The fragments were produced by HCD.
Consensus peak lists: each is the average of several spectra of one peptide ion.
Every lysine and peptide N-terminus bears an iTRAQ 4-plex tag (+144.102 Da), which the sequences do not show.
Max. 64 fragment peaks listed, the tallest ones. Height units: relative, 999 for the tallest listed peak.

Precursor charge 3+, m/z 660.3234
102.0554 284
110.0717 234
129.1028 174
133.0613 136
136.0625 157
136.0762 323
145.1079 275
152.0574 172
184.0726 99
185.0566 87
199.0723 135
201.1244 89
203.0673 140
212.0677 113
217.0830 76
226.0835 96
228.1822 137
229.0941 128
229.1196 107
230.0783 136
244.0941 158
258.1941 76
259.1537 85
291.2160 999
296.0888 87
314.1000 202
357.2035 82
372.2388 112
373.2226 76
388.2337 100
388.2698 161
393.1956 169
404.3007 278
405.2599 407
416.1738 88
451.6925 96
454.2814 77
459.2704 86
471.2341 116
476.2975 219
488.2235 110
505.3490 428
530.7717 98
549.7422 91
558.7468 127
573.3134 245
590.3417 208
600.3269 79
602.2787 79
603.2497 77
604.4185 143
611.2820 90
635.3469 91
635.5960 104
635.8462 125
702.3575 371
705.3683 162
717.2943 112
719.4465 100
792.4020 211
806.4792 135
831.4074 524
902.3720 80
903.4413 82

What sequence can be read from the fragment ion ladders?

The precursor m/z of 660.3234 at charge 3+ translates to a neutral mass of 1977.948 Da.

y series read C-terminus first; origin at water plus a proton (19.018):
y1 291.2160: +272.1982 = K(+144.10)
y2 405.2599: +114.0439 = N
y3 476.2975: +71.0376 = A
y4 590.3417: +114.0442 = N
y5 705.3683: +115.0266 = D
y6 792.4020: +87.0337 = S
Difference between MH+ and the last y ion: 1186.55 = an unassigned stretch

From a start of one proton (1.007), the b ions read from the N-terminal end:
b1 258.1941: +257.1868 = L/I with the terminal +144.10
b2 372.2388: +114.0447 = N
b3 459.2704: +87.0316 = S
b4 573.3134: +114.0430 = N
b5 702.3575: +129.0441 = E
b6 831.4074: +129.0499 = E

The complement of y 792.4020 lies 356.15 from b 831.4074: an unassigned stretch

What the steps support is LNSNEE[356.15]SDNANK; they leave the rest open. L = Leu or Ile.

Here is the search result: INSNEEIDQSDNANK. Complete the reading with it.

IDQ weighs 356.170, for the gap of 356.15.
The whole peptide comes to 1977.948 Da, against 1977.948 measured.

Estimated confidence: firm, 99%
Peak annotations:
* 291.2160 = y1
* 405.2599 = y2
* 476.2975 = y3
* 590.3417 = y4
* 705.3683 = y5
* 792.4020 = y6
* 258.1941 = b1
* 372.2388 = b2
* 459.2704 = b3
* 573.3134 = b4
* 702.3575 = b5
* 831.4074 = b6
* 388.2337 = y2-NH3
* 903.4413 = y7-NH3
* 102.0554 = E immonium
* 145.1079 = cleaved tag